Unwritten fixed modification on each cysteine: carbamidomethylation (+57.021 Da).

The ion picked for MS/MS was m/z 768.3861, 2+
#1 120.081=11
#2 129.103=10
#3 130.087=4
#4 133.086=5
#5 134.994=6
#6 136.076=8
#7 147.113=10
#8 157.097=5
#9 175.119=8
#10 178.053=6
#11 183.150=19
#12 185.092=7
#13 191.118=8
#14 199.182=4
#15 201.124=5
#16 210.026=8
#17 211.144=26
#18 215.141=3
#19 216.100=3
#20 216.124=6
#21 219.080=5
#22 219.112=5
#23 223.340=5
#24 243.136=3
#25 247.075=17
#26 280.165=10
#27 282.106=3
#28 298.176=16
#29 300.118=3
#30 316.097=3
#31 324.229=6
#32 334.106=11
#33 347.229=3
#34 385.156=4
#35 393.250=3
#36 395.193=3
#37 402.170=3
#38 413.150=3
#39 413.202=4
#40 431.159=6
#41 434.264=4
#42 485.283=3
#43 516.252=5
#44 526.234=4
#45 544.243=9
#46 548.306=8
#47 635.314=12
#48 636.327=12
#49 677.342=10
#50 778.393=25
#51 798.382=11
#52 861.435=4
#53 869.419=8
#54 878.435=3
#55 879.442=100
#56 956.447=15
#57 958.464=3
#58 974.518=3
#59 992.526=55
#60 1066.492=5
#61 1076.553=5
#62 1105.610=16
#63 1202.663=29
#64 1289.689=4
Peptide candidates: {"MDSPLITTENSTVK": "very strong"}
PTMs: none
Theoretical neutral mass: 1534.7549 Da
Intensity explained: 72%
Bonds covered: 11 of 13
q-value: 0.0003
Protein: Protein MON2 (MON2, P48563)
Protein positions: 396-409
Measured neutral mass: 1534.758 Da
Assigned peaks: y1 = 147.113, y3 = 347.229, y4 = 434.264, y5 = 548.306, y6 = 677.342, y7 = 778.393, y8 = 879.442, y9 = 992.526, y10 = 1105.610, y11 = 1202.663, y12 = 1289.689, b2 = 247.075, b3 = 334.106, b4 = 431.159, b5 = 544.243, y1-H2O = 129.103, y1-NH3 = 130.087, y8-H2O = 861.435, y9-H2O = 974.518, b3-H2O = 316.097, b4-H2O = 413.150, b5-H2O = 526.234, a2 = 219.080, a5 = 516.252, SP-CO internal = 157.097, PL-CO internal = 183.150, SP internal = 185.092, TV internal = 201.124, PL internal = 211.144, IT internal = 215.141, SPL-H2O internal = 280.165, SPL internal = 298.176, DSP internal = 300.118, PLI internal = 324.229, DSPL internal = 413.202

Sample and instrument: Species listed for the study: Chlamydomonas reinhardtii and Saccharomyces cerevisiae. Sample conditions: material: cell lysate; medium: full medium with 2% glucose; extract: GFP-Trap co-immunoprecipitation, on-bead tryptic digest. Enzyme: trypsin. Run on Q Exactive HF. The peak lists were processed by MaxQuant, which moves fragments of known charge to their 1+ m/z.